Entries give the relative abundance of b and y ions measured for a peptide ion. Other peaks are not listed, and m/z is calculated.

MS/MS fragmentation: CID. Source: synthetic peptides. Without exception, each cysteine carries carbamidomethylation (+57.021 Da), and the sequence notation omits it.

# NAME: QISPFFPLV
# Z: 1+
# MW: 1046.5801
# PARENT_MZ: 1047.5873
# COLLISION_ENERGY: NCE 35
m/e abundance label
328.223 12 y3
329.182 1 b3
426.235 1 b4
475.292 20 y4
573.303 5 b5
622.360 2 y5
719.413 90 y6
720.372 100 b6
806.445 56 y7
817.424 4 b7
919.529 1 y8
930.508 43 b8
//

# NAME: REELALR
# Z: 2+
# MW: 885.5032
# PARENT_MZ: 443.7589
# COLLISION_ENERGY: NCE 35
m/e abundance label
175.119 52 y1
286.151 10 b2
288.203 5 y2
300.161 1 b5²⁺
301.187 54 y5²⁺
359.240 5 y3
365.708 1 y6²⁺
415.194 43 b3
472.324 59 y4
528.278 14 b4
599.315 61 b5
601.367 27 y5
712.399 100 b6
730.409 37 y6
//

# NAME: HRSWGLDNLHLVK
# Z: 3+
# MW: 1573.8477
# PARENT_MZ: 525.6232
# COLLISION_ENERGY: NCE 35
m/e abundance label
180.136 1 y3²⁺
191.103 1 b3²⁺
246.181 11 y2
248.666 2 y4²⁺
284.143 5 b4²⁺
294.167 5 b2
305.208 3 y5²⁺
312.654 6 b5²⁺
359.265 8 y3
362.229 9 y6²⁺
369.196 26 b6²⁺
381.199 3 b3
419.743 8 y7²⁺
426.709 50 b7²⁺
476.285 13 y8²⁺
483.731 30 b8²⁺
496.324 27 y4
504.795 33 y9²⁺
540.273 17 b9²⁺
567.279 5 b4
597.835 3 y10²⁺
608.802 27 b10²⁺
609.408 38 y5
624.300 17 b5
641.351 6 y11²⁺
665.344 70 b11²⁺
714.878 100 b12²⁺
719.402 9 y12²⁺
723.451 27 y6
737.384 11 b6
838.478 21 y7
852.411 8 b7
951.562 2 y8
966.454 2 b8
1008.584 1 y9
1079.538 5 b9
1194.663 1 y10
1281.695 1 y11
//

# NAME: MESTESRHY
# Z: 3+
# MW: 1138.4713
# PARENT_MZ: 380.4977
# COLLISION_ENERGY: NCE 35
m/e abundance label
160.074 1 y2²⁺
182.081 4 y1
238.124 1 y3²⁺
261.090 18 b2
281.640 31 y4²⁺
319.140 1 y2
346.162 1 y5²⁺
348.122 1 b3
396.685 4 y6²⁺
411.177 1 b7²⁺
440.201 100 y7²⁺
449.170 1 b4
475.241 1 y3
479.706 7 b8²⁺
504.723 93 y8²⁺
562.273 2 y4
578.213 3 b5
691.316 1 y5
792.363 1 y6
821.346 1 b7
879.396 1 y7
//

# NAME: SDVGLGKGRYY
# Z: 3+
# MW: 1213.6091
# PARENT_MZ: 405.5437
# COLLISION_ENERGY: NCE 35
m/e abundance label
182.081 3 y1
203.066 26 b2
251.126 1 y3²⁺
279.637 1 y4²⁺
302.135 5 b3
329.182 1 b7²⁺
343.685 1 y5²⁺
345.145 1 y2
359.156 1 b4
372.195 8 y6²⁺
428.737 7 y7²⁺
435.743 1 b9²⁺
457.248 100 y8²⁺
472.240 1 b5
501.246 1 y3
517.275 2 b10²⁺
529.262 1 b6
558.267 2 y4
564.296 32 y10²⁺
657.357 1 b7
686.362 1 y5
714.378 1 b8
743.383 1 y6
856.468 1 y7
913.489 1 y8
//

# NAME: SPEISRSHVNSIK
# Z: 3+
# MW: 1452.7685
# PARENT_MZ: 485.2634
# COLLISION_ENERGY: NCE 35
m/e abundance label
147.113 4 y1
174.118 1 y3²⁺
185.092 13 b2
231.140 1 y4²⁺
260.197 1 y2
280.674 1 y5²⁺
314.135 13 b3
335.680 2 b6²⁺
347.229 2 y3
349.203 3 y6²⁺
379.196 4 b7²⁺
392.719 2 y7²⁺
427.219 15 b4
447.725 11 b8²⁺
461.272 8 y4
470.770 9 y8²⁺
497.259 7 b9²⁺
514.251 62 b5
514.286 62 y9²⁺
554.281 7 b10²⁺
560.340 11 y5
570.828 66 y10²⁺
597.797 18 b11²⁺
635.349 100 y11²⁺
654.339 14 b12²⁺
670.352 4 b6
683.875 22 y12²⁺
697.399 2 y6
757.384 3 b7
784.431 2 y7
894.443 1 b8
940.532 1 y8
993.511 1 b9
1027.564 1 y9
1107.554 1 b10
1140.648 1 y10
//

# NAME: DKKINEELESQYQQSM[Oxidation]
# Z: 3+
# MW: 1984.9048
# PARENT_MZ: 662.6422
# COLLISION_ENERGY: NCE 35
m/e abundance label
243.158 1 b4²⁺
244.129 2 b2
253.085 13 y2
300.179 1 b5²⁺
372.224 2 b3
381.144 7 y3
429.222 5 b7²⁺
485.308 12 b4
485.764 12 b8²⁺
509.202 7 y4
550.285 38 b9²⁺
593.801 10 b10²⁺
599.351 8 b5
672.266 8 y5
728.394 4 b6
739.362 27 b12²⁺
800.324 7 y6
803.391 49 b13²⁺
857.436 5 b7
867.421 100 b14²⁺
887.356 19 y7
910.937 99 b15²⁺
970.520 3 b8
1016.399 7 y8
1099.563 2 b9
1129.483 3 y9
1186.595 1 b10
1258.526 1 y10
1314.654 1 b11
1387.568 1 y11
//

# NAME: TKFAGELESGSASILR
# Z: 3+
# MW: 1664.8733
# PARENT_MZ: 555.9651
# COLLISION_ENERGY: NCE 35
m/e abundance label
175.119 7 y1
201.147 1 y3²⁺
230.150 16 b2
253.142 1 b5²⁺
280.182 3 y5²⁺
288.203 21 y2
323.698 5 y6²⁺
352.208 3 y7²⁺
374.205 13 b7²⁺
377.218 4 b3
395.725 22 y8²⁺
401.287 29 y3
438.727 56 b8²⁺
448.255 15 b4
460.246 8 y9²⁺
482.243 52 b9²⁺
488.319 100 y4
505.277 8 b5
510.753 14 b10²⁺
516.788 18 y10²⁺
554.269 1 b11²⁺
559.356 11 y5
589.788 38 b12²⁺
609.820 11 y12²⁺
633.304 15 b13²⁺
634.320 31 b6
645.338 5 y13²⁺
646.388 39 y6
689.846 13 b14²⁺
703.410 47 y7
718.873 20 y14²⁺
746.388 12 b15²⁺
747.404 30 b7
782.920 24 y15²⁺
790.442 51 y8
876.446 37 b8
919.484 5 y9
963.478 9 b9
1020.500 6 b10
1032.568 3 y10
1107.532 1 b11
1178.569 1 b12
//

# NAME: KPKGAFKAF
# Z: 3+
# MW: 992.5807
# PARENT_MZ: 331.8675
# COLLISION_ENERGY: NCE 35
m/e abundance label
166.086 5 y1
177.629 1 b3²⁺
206.139 1 b4²⁺
226.155 4 b2
237.123 2 y2
241.658 1 b5²⁺
256.647 1 y4²⁺
315.192 1 b6²⁺
320.676 12 y6²⁺
354.250 1 b3
365.218 1 y3
379.240 1 b7²⁺
384.724 3 y7²⁺
411.271 1 b4
433.250 100 y8²⁺
482.309 1 b5
512.287 3 y4
583.324 1 y5
629.377 1 b6
640.345 5 y6
768.440 1 y7
//

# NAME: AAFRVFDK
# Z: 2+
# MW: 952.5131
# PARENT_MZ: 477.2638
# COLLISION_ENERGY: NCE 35
m/e abundance label
143.081 2 b2
147.113 13 y1
262.140 16 y2
273.163 1 b5²⁺
290.150 1 b3
332.692 2 y5²⁺
346.698 1 b6²⁺
404.211 4 b7²⁺
406.227 23 y6²⁺
409.208 9 y3
441.745 19 y7²⁺
446.251 16 b4
508.277 6 y4
545.319 12 b5
664.378 11 y5
692.388 37 b6
807.415 100 b7
811.446 18 y6
882.483 1 y7
//

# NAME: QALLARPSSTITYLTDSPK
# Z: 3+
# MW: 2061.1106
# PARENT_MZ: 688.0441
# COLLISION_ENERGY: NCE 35
m/e abundance label
200.103 2 b2
244.166 10 y2
274.140 1 y5²⁺
313.187 11 b3
327.208 3 b6²⁺
331.198 22 y3
412.213 10 y7²⁺
419.251 2 b8²⁺
426.271 43 b4
446.225 19 y4
462.737 25 y8²⁺
462.767 25 b9²⁺
497.308 7 b5
513.291 6 b10²⁺
519.279 9 y9²⁺
547.272 49 y5
569.803 27 y10²⁺
569.833 27 b11²⁺
613.319 21 y11²⁺
620.356 14 b12²⁺
653.409 30 b6
656.835 38 y12²⁺
660.356 88 y6
701.888 12 b13²⁺
705.362 12 y13²⁺
758.430 12 b14²⁺
783.412 35 y14²⁺
808.954 10 b15²⁺
818.931 62 y15²⁺
823.420 61 y7
837.494 9 b8
866.467 17 b16²⁺
875.473 100 y16²⁺
909.983 28 b17²⁺
924.467 90 y8
924.526 90 b9
1025.574 4 b10
1037.551 13 y9
1138.599 3 y10
1138.658 3 b11
1225.631 1 y11
1239.706 1 b12
1312.663 1 y12
1402.769 1 b13
1409.716 1 y13
//

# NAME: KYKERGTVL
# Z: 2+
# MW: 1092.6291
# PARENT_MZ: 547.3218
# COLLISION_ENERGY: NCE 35
m/e abundance label
231.170 1 y2
275.155 6 b4²⁺
292.166 11 b2
337.695 2 y6²⁺
381.716 2 b6²⁺
401.743 13 y7²⁺
420.261 3 b3
432.240 17 b7²⁺
481.775 100 b8²⁺
483.274 47 y8²⁺
674.383 27 y6
705.404 4 b5
762.426 1 b6
802.478 65 y7
863.473 1 b7
962.542 2 b8
965.541 68 y8
//